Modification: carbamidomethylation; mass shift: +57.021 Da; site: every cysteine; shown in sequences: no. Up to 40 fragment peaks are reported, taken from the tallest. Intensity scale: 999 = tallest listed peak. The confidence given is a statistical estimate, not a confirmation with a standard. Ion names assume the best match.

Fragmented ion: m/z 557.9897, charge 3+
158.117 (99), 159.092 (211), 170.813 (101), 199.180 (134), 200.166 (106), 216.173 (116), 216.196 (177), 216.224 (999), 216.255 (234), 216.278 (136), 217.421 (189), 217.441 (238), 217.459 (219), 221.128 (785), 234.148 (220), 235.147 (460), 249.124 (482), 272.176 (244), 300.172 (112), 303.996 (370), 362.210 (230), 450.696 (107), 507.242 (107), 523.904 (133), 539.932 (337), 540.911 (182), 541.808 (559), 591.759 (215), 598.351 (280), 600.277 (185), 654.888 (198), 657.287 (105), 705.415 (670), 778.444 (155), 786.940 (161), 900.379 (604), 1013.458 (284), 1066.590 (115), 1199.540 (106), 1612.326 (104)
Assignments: 705.415 = y12(2+) | 541.808 = y9(2+) | 235.147 = a2 | 598.351 = y10(2+) | 654.888 = y11(2+) | 786.940 = y13(2+) | 778.444 = y13-NH3(2+)
Matches:
#1 VYTLLPLLANNRER (90%)
Calculated monoisotopic mass: 1670.9468 Da; Mass error: +0.3 ppm

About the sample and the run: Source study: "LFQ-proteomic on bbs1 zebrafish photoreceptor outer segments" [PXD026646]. Material from Danio rerio was analysed. The sample: material: photoreceptor outer segments (retina); genotype: wild type sibling; time: adult, 5 months; extract: sucrose gradient enriched outer segments. Proteolysis: trypsin. Fragmentation by HCD; spectra measured on Q Exactive HF.